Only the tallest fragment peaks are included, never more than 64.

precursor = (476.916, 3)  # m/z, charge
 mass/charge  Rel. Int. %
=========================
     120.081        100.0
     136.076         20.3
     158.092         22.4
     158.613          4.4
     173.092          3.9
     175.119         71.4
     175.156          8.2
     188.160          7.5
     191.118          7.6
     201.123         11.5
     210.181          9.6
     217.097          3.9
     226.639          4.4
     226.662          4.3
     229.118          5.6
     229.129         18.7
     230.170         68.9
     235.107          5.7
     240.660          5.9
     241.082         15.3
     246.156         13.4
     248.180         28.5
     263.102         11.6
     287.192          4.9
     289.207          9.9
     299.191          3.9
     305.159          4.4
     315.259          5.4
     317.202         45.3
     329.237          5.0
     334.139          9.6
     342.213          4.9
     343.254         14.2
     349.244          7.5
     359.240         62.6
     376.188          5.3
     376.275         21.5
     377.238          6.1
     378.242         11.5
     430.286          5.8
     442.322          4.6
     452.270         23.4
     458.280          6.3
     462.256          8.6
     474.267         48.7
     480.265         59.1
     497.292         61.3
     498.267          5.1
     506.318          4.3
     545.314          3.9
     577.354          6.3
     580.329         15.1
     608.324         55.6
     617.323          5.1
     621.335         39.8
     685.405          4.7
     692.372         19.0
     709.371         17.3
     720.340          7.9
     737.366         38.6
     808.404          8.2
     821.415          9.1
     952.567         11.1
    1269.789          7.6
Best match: [TMT6plex]-SYQEAFDIAR
Est. probability: 0.99
Runners-up: -
Formula: C61[13C]4H98N15[15N]O20; Calculated monoisotopic mass: 1427.7248 Da; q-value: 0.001; Measured neutral mass: 1427.726 Da; Order not fixed by the main ion series: none
Marked peaks:
- y1, 175.119
- y2, 246.156
- y3, 359.240
- y4, 474.267
- y5, 621.335
- y6, 692.372
- y7, 821.415
- b1, 317.202
- b2, 480.265
- b3, 608.324
- b4, 737.366
- b5, 808.404
- y1-NH3, 158.092
- y2-NH3, 229.129
- y3-NH3, 342.213
- b2-H2O, 462.256
- b4-NH3, 720.340
- a1, 289.207
- a2, 452.270
- a3, 580.329
- a4, 709.371
- internal DI-CO, 201.123
- internal DI, 229.118
- internal FD-CO, 235.107
- internal FD, 263.102
- internal AFD, 334.139
- internal FDI, 376.188
- immonium F, 120.081
- immonium Y, 136.076
- intact tag, 230.170

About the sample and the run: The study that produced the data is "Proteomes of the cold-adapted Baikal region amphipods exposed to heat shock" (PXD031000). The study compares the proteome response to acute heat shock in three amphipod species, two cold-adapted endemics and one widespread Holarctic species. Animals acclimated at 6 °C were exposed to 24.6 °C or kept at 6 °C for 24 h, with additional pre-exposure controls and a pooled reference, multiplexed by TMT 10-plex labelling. Recorded for this sample: organism: Eulimnogammarus verrucosus; material: whole body; mixed conditions: heat shock (24.6 °C, 24 h), control 6 °C before and after exposition, pooled reference. Proteolytic enzyme: trypsin. The spectra were recorded on Q Exactive. Fragments with a clear isotope pattern were recalculated as singly charged ions.